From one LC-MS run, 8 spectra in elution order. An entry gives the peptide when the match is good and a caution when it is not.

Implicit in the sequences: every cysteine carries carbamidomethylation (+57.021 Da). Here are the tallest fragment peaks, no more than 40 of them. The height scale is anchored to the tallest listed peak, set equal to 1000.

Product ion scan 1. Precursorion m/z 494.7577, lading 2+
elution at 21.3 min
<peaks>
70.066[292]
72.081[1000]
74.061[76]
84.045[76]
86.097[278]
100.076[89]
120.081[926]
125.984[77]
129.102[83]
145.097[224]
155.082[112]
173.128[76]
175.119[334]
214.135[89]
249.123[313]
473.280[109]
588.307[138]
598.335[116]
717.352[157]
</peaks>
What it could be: {"ATVEDVAQR": "strong, 90%"}
Theoretical neutral mass: 987.4985 Da
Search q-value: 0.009
Peak assignments:
<peaks>
70.066[292] unknown
72.081[1000] imm(V)
74.061[76] imm(T)
84.045[76] imm(E-H2O)
86.097[278] unknown
100.076[89] unknown
120.081[926] unknown
125.984[77] unknown
129.102[83] unknown
145.097[224] a2
155.082[112] b2-H2O
173.128[76] unknown
175.119[334] y1
214.135[89] unknown
249.123[313] unknown
473.280[109] y4
588.307[138] y5
598.335[116] unknown
717.352[157] y6
</peaks>

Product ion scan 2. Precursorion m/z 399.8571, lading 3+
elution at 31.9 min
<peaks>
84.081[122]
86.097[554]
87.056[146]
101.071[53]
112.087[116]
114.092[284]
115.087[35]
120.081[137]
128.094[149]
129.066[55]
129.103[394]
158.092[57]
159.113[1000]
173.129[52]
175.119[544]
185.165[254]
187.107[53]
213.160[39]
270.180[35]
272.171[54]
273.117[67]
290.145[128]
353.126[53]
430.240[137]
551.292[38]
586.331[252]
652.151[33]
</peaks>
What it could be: no reliable match

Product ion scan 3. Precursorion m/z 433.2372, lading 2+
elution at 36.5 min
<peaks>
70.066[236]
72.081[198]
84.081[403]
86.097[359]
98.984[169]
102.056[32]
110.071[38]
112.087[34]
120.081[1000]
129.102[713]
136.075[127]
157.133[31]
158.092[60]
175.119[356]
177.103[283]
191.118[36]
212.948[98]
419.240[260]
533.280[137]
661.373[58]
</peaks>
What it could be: no reliable match

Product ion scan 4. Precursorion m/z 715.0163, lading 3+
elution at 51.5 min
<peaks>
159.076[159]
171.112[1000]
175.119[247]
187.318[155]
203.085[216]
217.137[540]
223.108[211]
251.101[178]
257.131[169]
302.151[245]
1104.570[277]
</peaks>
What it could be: {"VAMLSYSTGESGSGADVEKVR": "weak, 60%"}
Peak assignments:
<peaks>
159.076[159] internal-TG
171.112[1000] b2
175.119[247] y1
187.318[155] unknown
203.085[216] internal-AM
217.137[540] unknown
223.108[211] internal-SY-CO
251.101[178] internal-SY
257.131[169] unknown
302.151[245] b3
1104.570[277] y11
</peaks>

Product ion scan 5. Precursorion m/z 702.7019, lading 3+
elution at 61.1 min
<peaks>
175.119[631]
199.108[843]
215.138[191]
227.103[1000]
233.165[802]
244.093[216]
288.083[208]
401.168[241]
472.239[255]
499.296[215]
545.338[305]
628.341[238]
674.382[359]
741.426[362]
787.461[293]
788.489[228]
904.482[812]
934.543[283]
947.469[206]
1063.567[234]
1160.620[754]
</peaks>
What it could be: {"FIKDQDAGAPEFLELREK": "moderate, 80%", "FIADQDKGAPEFLELREK": "very weak, 10%"}
The fragments do not clearly separate these candidates.
Peak assignments (top candidate):
<peaks>
175.119[631] unknown
199.108[843] unknown
215.138[191] unknown
227.103[1000] unknown
233.165[802] a2
244.093[216] internal-DAG
288.083[208] unknown
401.168[241] unknown
472.239[255] unknown
499.296[215] unknown
545.338[305] y4
628.341[238] unknown
674.382[359] y5
741.426[362] unknown
787.461[293] y6
788.489[228] unknown
904.482[812] unknown
934.543[283] y7
947.469[206] unknown
1063.567[234] y8
1160.620[754] y9
</peaks>
Apparently also in the isolation window: LGDDVYLEQPVR, 2+, precursor 702.36. Ions: 175.119: y1; 499.296: y4; 628.341: y5; 741.426: y6; 904.482: y7

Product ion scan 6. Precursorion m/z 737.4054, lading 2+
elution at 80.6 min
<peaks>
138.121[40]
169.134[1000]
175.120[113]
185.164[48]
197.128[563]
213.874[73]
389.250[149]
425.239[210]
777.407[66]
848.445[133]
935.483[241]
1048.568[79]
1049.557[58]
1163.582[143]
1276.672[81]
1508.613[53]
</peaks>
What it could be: none found
A peptide near this m/z would explain some peaks: PVLDLSASSVDLTR, 2+, precursor 736.90. Ions: 175.120: y1; 197.128: b2; 389.250: y3; 425.239: b4; 777.407: y7; 848.445: y8; 935.483: y9; 1048.568: y10; 1276.672: y12

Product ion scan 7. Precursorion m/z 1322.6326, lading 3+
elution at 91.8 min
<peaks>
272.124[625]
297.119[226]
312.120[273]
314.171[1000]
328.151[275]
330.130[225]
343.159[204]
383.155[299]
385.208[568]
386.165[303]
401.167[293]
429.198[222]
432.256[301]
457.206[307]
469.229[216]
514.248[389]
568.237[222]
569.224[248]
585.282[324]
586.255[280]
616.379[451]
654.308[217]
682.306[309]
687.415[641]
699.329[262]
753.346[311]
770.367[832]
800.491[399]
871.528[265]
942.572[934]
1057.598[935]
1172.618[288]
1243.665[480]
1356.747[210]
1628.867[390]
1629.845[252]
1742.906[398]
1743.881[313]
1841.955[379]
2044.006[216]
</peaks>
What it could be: no confident match

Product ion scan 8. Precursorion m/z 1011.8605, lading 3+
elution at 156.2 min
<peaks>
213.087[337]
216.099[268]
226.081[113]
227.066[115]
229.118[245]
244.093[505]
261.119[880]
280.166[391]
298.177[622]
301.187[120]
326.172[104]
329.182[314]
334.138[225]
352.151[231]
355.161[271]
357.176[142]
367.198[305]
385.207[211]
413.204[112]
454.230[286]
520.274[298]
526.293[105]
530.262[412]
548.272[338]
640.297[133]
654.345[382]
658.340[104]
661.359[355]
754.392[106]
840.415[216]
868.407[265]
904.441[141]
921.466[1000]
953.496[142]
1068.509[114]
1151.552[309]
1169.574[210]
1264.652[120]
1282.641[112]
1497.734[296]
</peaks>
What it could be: unknown

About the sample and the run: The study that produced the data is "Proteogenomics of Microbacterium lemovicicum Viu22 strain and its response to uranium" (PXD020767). The sample under study is from Microbacterium sp. LEw-1055. Recorded for this sample: strain: Viu22. Digestion of the proteins employed trypsin. MS instrument: Q Exactive HF.